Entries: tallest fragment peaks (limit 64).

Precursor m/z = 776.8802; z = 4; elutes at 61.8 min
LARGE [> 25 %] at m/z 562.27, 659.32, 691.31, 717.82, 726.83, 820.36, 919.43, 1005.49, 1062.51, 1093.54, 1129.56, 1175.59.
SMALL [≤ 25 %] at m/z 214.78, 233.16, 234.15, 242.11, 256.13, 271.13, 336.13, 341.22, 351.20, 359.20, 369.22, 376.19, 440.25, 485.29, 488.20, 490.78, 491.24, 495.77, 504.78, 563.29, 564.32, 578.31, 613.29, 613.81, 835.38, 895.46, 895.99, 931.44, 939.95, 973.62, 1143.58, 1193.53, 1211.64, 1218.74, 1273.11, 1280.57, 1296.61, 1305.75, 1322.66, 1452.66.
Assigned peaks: [(376.19, "y3"), (562.27, "y4"), (691.31, "y5"), (820.36, "y6"), (919.43, "y7"), (1129.56, "y9"), (613.81, "y10++"), (488.20, "b4"), (939.95, "b15++"), (659.32, "b16+++"), (1093.54, "b18++"), (1296.61, "y11-NH3"), (931.44, "b15-NH3++")]
Best candidate: DDKEYQEYLKRPPESPPIVEEWNSR
Posterior probability: 90%
Monoisotopic mass: 3103.4887 Da
Precursor error: +1.0 ppm
Backbone bonds with an ion: 8 of 24
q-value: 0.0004
Measured neutral mass: 3103.492 Da

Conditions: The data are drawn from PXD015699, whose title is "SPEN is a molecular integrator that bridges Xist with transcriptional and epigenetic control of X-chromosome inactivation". Source species: Mus musculus. Protein digestion was performed with trypsin. The measurements used Q Exactive HF-X as the mass spectrometer and HCD for fragmentation.